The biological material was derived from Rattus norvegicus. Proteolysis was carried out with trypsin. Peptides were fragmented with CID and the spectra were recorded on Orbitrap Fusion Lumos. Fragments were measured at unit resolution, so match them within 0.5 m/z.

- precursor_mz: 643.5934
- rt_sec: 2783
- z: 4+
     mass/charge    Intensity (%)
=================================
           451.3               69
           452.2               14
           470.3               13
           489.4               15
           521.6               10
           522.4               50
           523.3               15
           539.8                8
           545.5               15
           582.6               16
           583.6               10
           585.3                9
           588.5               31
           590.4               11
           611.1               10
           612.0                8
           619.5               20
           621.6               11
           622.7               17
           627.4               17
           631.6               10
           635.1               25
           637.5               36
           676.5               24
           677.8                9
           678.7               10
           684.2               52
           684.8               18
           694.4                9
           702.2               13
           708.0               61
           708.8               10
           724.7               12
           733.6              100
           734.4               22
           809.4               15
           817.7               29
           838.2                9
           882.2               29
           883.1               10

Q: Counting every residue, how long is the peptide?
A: Number of residues: 17.

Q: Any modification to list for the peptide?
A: The answer is yes: a TMTpro tag on the N-terminus, a TMTpro tag on K5 and a TMTpro tag on K17.

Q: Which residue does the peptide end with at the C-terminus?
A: Lysine [K].

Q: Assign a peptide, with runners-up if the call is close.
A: (+304.21)-ADAGK(+304.21)DANNPAEDGDAK(+304.21)
Reliability: 99%

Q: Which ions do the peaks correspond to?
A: 451.3 is y1; 522.4 is y2; 637.5 is y3; 694.4 is y4; 809.4 is y5; 676.5 is b8^2; 733.6 is b9^2; 817.7 is b11^2; 882.2 is b12^2; 452.2 is y1 M+1; 523.3 is y2 M+1

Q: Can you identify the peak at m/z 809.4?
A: m/z 809.4: y5, the last 5 residues (DGDAK), charge 1+.

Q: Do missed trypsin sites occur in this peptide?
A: Missed cleavages: 1; C-terminal to K5.